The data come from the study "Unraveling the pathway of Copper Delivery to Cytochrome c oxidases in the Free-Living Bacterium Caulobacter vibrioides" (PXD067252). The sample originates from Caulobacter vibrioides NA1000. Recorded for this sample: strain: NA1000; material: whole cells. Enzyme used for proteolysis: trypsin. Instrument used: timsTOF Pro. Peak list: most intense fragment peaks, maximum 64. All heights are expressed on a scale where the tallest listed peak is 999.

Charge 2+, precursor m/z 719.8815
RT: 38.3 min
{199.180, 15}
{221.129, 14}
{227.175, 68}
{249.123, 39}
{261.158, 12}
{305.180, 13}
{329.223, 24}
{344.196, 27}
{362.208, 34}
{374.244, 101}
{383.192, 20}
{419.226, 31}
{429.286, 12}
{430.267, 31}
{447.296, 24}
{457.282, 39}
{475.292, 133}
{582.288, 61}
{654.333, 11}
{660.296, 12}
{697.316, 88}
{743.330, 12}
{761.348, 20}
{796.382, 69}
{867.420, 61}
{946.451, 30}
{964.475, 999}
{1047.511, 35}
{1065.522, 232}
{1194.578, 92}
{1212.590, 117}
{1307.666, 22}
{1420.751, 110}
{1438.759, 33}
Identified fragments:
y3 +TGK	305.18
y4 +N	419.23
y5 +Y	582.29
y6 +D	697.32
y7 +V	796.38
y8 +A	867.42
y9 +P	964.48
y10 +T	1065.52
y11 +F	1212.59
b2 +LL	227.18
b3 +F	374.24
b4 +T	475.29
y10-H2O	1047.51
y11-H2O	1194.58
y12-H2O	1307.67
y12-H2O(2+)	654.33
b4-H2O	457.28
a2	199.18
a4	447.30
p	1438.76
FT-CO internal	221.13
FT internal	249.12
LF internal	261.16
LFT-H2O internal	344.20
LFT internal	362.21
PAVD internal	383.19
PAVDYN internal	660.30
Likeliest peptide: LLFTPAVDYNTGK - high, 99%
PTMs: none
Theoretical neutral mass: 1437.7504 Da
Precursor error: -1.3 ppm
Backbone bonds with an ion: 9 of 12
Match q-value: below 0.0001